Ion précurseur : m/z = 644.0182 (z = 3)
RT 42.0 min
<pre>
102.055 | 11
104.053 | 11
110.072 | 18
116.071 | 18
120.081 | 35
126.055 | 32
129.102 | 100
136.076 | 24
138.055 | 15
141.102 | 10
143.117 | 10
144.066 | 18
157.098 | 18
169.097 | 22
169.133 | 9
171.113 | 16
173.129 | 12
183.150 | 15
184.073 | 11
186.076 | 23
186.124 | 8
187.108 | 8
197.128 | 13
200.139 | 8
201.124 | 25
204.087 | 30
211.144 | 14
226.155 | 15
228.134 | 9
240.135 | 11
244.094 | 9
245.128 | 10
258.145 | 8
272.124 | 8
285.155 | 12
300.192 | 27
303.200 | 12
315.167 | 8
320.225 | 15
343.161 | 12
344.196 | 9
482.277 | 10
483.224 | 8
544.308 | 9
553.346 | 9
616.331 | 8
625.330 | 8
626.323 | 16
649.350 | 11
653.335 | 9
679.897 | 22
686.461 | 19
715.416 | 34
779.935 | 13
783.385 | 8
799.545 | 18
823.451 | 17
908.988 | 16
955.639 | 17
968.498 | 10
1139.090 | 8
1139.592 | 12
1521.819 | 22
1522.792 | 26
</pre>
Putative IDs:
1. LGNSEAGSGAMGVLGKAKGLL, good
Molecular formula: C82H144N24O27S
Monoisotopic mass: 1929.0353 Da
Precursor error: -1.3 ppm
Explained intensity: 22%
Cleavages seen: 9 of 20
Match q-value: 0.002
Species: Diaphorina citri
Measured neutral mass: 1929.033 Da
Order not shown by the fragments: G7-M11, G12-V13, G15-L21
Ion assignments:
102.055 → E immonium
104.053 → M immonium
143.117 → a2
171.113 → b2
285.155 → b3
483.224 → b5-H2O
679.897 → y15(2+)
686.461 → y7
715.416 → y16(2+)
779.935 → y17(2+)
799.545 → y8
823.451 → y18(2+)
908.988 → y20(2+)
955.639 → y10

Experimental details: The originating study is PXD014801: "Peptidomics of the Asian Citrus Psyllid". Source species: Diaphorina citri. A protease was not used on the sample before the peptides were measured. The data come from Orbitrap Fusion Lumos.